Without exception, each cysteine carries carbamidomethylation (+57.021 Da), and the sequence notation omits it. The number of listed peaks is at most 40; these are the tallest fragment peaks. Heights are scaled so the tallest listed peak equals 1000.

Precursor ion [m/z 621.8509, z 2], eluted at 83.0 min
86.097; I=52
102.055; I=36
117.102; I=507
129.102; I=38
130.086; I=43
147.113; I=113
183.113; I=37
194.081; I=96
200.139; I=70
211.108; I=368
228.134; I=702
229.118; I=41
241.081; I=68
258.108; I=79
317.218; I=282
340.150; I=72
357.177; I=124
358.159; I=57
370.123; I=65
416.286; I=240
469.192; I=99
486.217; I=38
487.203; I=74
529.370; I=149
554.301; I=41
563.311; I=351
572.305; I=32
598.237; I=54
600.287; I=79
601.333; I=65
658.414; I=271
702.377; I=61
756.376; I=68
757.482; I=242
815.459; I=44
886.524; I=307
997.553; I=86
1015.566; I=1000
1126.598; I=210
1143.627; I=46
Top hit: VQEEVEIVGIK, almost certain, 99%
Chemical formula: C55H95N13O19; Theoretical neutral mass: 1241.6867 Da; Precursor mass error: +0.4 ppm; Backbone bonds with an ion: 9 of 10; Species: Pseudomonas aeruginosa; Precursor neutral mass: 1241.687 Da; Residues whose order the peaks leave open: G9-I10
Peaks accounted for:
| m/z | ion |
|---|---|
| 1015.566 | y9 |
| 228.134 | b2 |
| 211.108 | b2-NH3 |
| 563.311 | y10-H2O++ |
| 886.524 | y8 |
| 317.218 | y3 |
| 658.414 | y6 |
| 757.482 | y7 |
| 416.286 | y4 |
| 1126.598 | y10-NH3 |
| 529.370 | y5 |
| 357.177 | b3 |
| 147.113 | y1 |
| 469.192 | b4-NH3 |
| 997.553 | y9-H2O |
| 258.108 | internal-QE |
| 487.203 | internal-EEVE |
| 340.150 | b3-NH3 |
| 200.139 | a2 |
| 358.159 | internal-EEV |
| 86.097 | imm. L/I |
| 1143.627 | y10 |
| 130.086 | y1-NH3 |
| 229.118 | internal-EV |
| 129.102 | y1-H2O |
| 486.217 | b4 |
| 102.055 | imm. E |

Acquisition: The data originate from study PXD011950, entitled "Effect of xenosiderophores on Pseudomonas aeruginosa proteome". In terms of species, the sample is from Pseudomonas aeruginosa PAO1. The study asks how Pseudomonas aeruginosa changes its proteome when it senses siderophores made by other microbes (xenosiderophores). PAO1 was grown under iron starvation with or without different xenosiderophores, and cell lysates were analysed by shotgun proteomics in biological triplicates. The proteins underwent trypsin digestion. Recorded on Q Exactive.